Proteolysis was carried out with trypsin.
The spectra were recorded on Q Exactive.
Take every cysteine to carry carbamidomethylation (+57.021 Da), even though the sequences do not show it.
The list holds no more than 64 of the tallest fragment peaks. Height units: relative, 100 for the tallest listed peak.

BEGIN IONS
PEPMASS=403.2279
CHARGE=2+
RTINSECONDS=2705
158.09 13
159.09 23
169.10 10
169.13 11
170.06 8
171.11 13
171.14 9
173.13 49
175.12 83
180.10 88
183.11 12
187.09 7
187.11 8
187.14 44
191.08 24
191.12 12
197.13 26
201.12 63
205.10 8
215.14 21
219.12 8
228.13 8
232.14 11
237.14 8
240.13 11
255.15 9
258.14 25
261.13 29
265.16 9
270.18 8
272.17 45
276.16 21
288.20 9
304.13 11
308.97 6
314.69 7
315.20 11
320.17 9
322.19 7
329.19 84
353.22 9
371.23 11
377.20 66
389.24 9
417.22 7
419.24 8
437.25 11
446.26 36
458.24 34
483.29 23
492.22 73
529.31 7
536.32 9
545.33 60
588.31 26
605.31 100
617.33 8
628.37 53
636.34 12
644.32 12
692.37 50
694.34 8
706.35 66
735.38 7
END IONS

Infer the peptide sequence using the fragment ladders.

The 2+ precursor ion, m/z 403.2279, has neutral mass 804.441 Da.

The y ions, taken from the C-terminus, build up from water plus a proton (19.018):
y2 276.16: +257.14 = a gap, perhaps E + K, or R + T
y3 389.24: +113.08 = L/I
y4 446.26: +57.02 = G
y5 545.33: +99.07 = V
y6 692.37: +147.04 = M(+15.99)
From the end of the y ladder to the whole peptide (MH+): 113.08 = L/I

The b series goes from the N-terminus, and its starting value is a proton (1.007):
b2 261.13: +260.12 = a gap, perhaps L/I + M(+15.99), or P + Y
b? 417.22: +156.09 = a gap, perhaps R, or G + V
Taking water and the last b ion from MH+ leaves 370.22 = a stretch that the mass alone does not identify

These steps get as far as LM(+15.99)VGL[gap 257.14], leaving the gaps open. Mass does not tell L from I, so L stands for either.

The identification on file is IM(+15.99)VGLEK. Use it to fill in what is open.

257.14 Da is EK, whose residues add up to 257.138.
Whole peptide: calculated 804.442 Da, measured 804.441.

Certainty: strong
Next best: LM(+15.99)VGLEK (very weak)
Interpreted peaks for the first candidate: 197.13 b2-64, 258.14 y2-18, 261.13 b2, 276.16 y2, 353.22 b4-64, 371.23 y3-18, 389.24 y3, 417.22 b4, 446.26 y4, 545.33 y5, 628.37 y6-64, 692.37 y6